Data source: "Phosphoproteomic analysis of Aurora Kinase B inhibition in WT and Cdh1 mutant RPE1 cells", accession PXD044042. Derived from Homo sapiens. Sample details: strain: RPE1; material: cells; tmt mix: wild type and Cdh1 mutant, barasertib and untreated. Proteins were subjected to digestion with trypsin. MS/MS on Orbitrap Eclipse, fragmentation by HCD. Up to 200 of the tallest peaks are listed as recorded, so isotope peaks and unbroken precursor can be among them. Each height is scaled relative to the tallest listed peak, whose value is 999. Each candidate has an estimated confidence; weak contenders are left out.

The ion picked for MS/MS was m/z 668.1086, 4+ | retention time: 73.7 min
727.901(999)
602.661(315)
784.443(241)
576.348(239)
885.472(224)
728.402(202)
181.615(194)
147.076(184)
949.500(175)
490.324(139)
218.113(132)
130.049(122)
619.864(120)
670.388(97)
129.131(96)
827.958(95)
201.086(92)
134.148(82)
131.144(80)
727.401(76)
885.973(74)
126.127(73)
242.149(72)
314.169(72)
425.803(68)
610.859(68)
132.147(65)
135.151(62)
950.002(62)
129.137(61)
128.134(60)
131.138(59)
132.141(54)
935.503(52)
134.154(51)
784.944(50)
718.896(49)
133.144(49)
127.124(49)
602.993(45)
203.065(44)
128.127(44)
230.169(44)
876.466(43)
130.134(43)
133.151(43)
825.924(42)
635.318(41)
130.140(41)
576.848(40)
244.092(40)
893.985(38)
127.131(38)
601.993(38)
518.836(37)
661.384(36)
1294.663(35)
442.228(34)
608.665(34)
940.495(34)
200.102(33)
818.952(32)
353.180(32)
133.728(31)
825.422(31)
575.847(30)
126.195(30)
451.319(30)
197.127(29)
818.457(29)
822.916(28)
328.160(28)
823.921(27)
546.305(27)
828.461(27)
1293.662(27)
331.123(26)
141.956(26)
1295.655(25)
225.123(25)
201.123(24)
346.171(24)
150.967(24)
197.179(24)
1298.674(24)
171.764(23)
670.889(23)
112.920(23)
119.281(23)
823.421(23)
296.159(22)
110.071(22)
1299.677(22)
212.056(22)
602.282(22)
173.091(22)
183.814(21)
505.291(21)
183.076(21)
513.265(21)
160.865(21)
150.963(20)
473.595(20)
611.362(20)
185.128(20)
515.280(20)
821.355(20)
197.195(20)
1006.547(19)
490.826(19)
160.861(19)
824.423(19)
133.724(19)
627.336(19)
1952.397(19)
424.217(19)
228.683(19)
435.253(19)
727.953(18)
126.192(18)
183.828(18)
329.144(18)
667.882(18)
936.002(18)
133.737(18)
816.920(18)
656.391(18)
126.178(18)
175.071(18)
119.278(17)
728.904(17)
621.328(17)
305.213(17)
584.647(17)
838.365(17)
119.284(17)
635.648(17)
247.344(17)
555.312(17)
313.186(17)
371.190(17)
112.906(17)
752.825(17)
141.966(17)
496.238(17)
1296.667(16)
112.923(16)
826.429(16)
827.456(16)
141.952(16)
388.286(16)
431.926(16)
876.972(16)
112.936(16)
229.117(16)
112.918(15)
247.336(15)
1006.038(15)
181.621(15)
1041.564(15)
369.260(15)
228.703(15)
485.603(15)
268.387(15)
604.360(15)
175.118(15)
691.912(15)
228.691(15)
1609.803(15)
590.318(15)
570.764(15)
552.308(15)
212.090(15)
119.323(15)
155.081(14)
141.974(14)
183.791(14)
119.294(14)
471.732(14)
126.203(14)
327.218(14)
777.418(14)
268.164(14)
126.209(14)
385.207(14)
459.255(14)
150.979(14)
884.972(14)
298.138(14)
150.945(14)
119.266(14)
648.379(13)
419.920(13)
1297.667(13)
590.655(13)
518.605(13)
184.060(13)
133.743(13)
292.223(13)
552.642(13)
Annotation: 147.076 = y1 +Q, 218.113 = y2 +A, 346.171 = y3 +Q, 459.255 = y4 +L, 369.260 = b1^2 +[TMTpro]-K[TMTpro], 425.803 = b2^2 +L, 490.324 = b3^2 +E, 518.836 = b4^2 +G, 576.348 = b5^2 +D, 619.864 = b6^2 +S, 670.388 = b7^2 +T, 727.901 = b8^2 +D, 784.443 = b9^2 +L, 827.958 = b10^2 +S, 885.472 = b11^2 +D, 949.500 = b12^2 +Q, 1006.038 = b13^2 +I, 1041.564 = b14^2 +A, 200.102 = y2-H2O, 201.086 = y2-NH3, 328.160 = y3-H2O, 329.144 = y3-NH3, 442.228 = y4-NH3, 610.859 = b6-H2O^2, 661.384 = b7-H2O^2, 718.896 = b8-H2O^2, 818.952 = b10-H2O^2, 876.466 = b11-H2O^2, 940.495 = b12-H2O^2, 175.071 = internal-DS-CO, 185.128 = internal-IA, 201.123 = internal-LS, 203.065 = internal-DS, 229.117 = internal-DL, 242.149 = internal-QI, 244.092 = internal-DQ, 296.159 = internal-IAE-H2O, 313.186 = internal-QIA, 314.169 = internal-IAE, 331.123 = internal-SDQ, 353.180 = internal-ELQ-H2O, 371.190 = internal-ELQ, 305.213 = cleaved tag, 126.127 = reporter ion, 127.124 = reporter ion, 127.131 = reporter ion, 128.127 = reporter ion, 128.134 = reporter ion, 129.131 = reporter ion, 129.137 = reporter ion, 130.134 = reporter ion, 130.140 = reporter ion, 131.138 = reporter ion, 131.144 = reporter ion, 132.141 = reporter ion, 132.147 = reporter ion, 133.144 = reporter ion, 133.151 = reporter ion, 134.148 = reporter ion, 134.154 = reporter ion, 135.151 = reporter ion, 490.826 = b3^2 M+1, 576.848 = b5^2 M+1, 611.362 = b6-H2O^2 M+1, 670.889 = b7^2 M+1, 728.402 = b8^2 M+1, 728.904 = b8^2 M+2, 784.944 = b9^2 M+1, 828.461 = b10^2 M+1, 876.972 = b11-H2O^2 M+1, 885.973 = b11^2 M+1, 950.002 = b12^2 M+1, 1006.547 = b13^2 M+1
Peptide candidates:
1) [TMTpro]-K[TMTpro]LEGDSTDLSDQIAELQAQ [99%]
Mods: a TMTpro tag on the N-terminus and a TMTpro tag on K1 | Explained intensity: 63% | Bonds covered: 18 of 18 | Protein: Myosin-9 (MYH9, P35579) | Location: 1052-1070 | Species: Homo sapiens | Precursor neutral mass: 2668.405 Da | Peptide ends: one end was not made by the enzyme | Order taken from the database: none